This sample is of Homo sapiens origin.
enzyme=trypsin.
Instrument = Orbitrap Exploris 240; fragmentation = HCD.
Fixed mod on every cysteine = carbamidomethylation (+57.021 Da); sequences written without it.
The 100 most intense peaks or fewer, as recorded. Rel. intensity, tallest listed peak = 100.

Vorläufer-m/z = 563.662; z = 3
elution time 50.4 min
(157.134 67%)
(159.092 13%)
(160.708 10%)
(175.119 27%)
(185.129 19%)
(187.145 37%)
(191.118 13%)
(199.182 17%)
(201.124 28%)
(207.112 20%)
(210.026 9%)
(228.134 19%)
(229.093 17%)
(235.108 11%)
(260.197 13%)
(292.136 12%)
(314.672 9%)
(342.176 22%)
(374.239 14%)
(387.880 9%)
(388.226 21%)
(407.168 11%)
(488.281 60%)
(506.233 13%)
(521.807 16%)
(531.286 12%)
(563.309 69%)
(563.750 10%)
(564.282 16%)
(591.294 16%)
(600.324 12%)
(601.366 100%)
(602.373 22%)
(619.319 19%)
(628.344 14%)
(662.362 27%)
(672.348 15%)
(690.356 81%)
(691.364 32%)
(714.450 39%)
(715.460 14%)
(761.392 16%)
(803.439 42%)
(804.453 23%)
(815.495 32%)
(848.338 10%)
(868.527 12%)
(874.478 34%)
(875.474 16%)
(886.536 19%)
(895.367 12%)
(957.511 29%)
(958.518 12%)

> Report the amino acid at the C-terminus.
That is lysine (K).

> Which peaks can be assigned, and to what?
157.134 [a2], 185.129 [b2], 228.134 [LN internal], 229.093 [NN internal], 260.197 [y2], 342.176 [LNN internal], 374.239 [y3], 407.168 [GPHD internal], 488.281 [y4], 591.294 [b6], 601.366 [y5], 602.373 [y5+i], 662.362 [a7], 672.348 [b7-H2O], 690.356 [b7], 691.364 [b7+i], 714.450 [y6], 715.460 [y6+i], 803.439 [b8], 815.495 [y7], 868.527 [y8-H2O], 874.478 [b9], 875.474 [b9+i], 886.536 [y8], 957.511 [b10-H2O], 958.518 [b10-H2O+i]

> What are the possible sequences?
1. AIGPHDVLATLLNNLK (99%)

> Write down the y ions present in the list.
y2, y3, y4, y5, y6, y7 and y8.

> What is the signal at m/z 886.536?
The m/z 886.536 peak is y8, meaning the last 8 residues (ATLLNNLK), charge 1+.

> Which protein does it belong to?
Splicing factor 3B subunit 1 (SF3B1, O75533), residues 1087 to 1102.